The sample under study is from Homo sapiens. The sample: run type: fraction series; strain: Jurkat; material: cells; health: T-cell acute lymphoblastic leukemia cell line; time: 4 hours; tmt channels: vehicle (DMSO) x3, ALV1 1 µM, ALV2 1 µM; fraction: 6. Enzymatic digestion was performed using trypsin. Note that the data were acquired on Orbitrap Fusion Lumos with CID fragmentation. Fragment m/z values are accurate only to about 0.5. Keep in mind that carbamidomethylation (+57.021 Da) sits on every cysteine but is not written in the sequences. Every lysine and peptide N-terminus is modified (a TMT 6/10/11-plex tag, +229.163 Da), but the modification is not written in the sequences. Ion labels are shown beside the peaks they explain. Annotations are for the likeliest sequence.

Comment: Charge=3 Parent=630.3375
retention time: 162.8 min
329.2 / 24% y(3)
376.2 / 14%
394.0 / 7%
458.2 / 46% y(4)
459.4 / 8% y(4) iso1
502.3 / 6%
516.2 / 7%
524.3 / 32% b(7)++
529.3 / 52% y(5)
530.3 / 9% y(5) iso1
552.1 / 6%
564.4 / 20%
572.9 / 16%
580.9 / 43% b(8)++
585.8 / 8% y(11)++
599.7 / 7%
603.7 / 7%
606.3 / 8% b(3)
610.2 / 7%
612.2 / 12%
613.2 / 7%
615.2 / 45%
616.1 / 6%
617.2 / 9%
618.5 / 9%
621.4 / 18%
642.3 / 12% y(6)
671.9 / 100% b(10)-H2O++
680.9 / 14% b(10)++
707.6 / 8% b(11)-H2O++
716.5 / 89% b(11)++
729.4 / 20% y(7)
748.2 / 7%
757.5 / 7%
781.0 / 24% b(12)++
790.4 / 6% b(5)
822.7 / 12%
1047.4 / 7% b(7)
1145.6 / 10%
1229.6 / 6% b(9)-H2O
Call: FNDLAQELSIAEPGR (prob. 99%)
Elemental formula: C80[13C]4H134N21[15N]O27
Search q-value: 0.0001
Protein: Protein cramped-like (CRAMP1, Q96RY5)
Residues: 1236-1250
Measured neutral mass: 1887.991 Da